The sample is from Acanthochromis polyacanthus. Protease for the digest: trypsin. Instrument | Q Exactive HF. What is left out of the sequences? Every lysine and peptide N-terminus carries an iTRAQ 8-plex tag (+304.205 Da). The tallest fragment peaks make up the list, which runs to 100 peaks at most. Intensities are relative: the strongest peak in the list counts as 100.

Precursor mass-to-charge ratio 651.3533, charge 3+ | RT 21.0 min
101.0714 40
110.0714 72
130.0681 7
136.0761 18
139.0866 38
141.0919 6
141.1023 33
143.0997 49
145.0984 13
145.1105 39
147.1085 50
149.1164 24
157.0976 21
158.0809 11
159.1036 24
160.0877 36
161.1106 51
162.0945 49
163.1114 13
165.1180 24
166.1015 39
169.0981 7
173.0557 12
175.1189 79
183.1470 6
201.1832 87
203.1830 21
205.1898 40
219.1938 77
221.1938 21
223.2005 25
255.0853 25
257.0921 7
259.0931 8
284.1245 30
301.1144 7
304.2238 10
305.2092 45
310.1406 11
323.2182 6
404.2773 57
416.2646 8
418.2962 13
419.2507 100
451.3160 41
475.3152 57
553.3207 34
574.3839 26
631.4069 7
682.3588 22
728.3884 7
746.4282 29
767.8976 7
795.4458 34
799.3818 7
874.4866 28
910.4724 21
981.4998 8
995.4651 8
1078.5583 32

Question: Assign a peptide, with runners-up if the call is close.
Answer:
1) VAVGDQPADIEHQIR [high, 99%]

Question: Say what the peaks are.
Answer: imm Q at 101.0714, imm H at 110.0714, y1 at 175.1189, int(PAD) at 284.1245, int(GDQ) at 301.1144, cleaved tag at 305.2092, b1 at 404.2773, y3 at 416.2646, b2 at 475.3152, y4 at 553.3207, b3 at 574.3839, b4 at 631.4069, y5 at 682.3588, b5 at 746.4282, y6 at 795.4458, b6 at 874.4866, y7 at 910.4724, y8 at 981.4998, y9 at 1078.5583